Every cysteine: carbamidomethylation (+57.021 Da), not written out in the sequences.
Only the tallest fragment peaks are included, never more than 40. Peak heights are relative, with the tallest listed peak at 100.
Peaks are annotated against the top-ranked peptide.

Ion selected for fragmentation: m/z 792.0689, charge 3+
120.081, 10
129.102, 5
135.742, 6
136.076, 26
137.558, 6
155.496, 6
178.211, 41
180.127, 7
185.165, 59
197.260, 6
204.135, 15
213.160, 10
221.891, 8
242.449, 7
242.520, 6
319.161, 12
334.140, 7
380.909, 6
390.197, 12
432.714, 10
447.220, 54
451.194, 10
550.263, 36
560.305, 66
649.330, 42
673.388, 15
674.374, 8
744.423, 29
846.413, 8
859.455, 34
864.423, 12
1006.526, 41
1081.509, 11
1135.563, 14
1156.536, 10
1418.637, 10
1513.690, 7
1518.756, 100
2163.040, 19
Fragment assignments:
- y2, 204.135
- y3, 319.161
- y4, 390.197
- y5, 447.220
- y6, 560.305
- y7, 673.388
- y8, 744.423
- y9, 859.455
- y10, 1006.526
- y11, 1135.563
- y20++, 1081.509
- b2, 213.160
- y1-H2O, 129.102
- a2, 185.165
- internal FDA, 334.140
- internal PTDH, 451.194
- internal PTDHV, 550.263
- internal PTDHVV, 649.330
- imm F, 120.081
- imm Y, 136.076
Top hit: VLPTDHVVSQYEFDALLGADGK
Estimated confidence: high
Formula: C107H164N26O35 | Calculated monoisotopic mass: 2373.1852 Da | Share of listed intensity explained: 64% | Bond coverage: 11 of 21 | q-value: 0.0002 | Species: Trichoplusia ni | Residues the ladder does not order: V1-L2, P3-Y11, G21-K22

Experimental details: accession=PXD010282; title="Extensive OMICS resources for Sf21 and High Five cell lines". Species in the dataset: Spodoptera frugiperda and Trichoplusia ni. The sample: strain: High Five; material: cells; extract: tryptic peptides, high pH reversed-phase prefractionated; method: MaxQuant Andromeda peak list, HCD FTMS. The peptides result from digestion with trypsin. Fragment peaks have been charge-reduced to 1+ wherever their charge could be determined.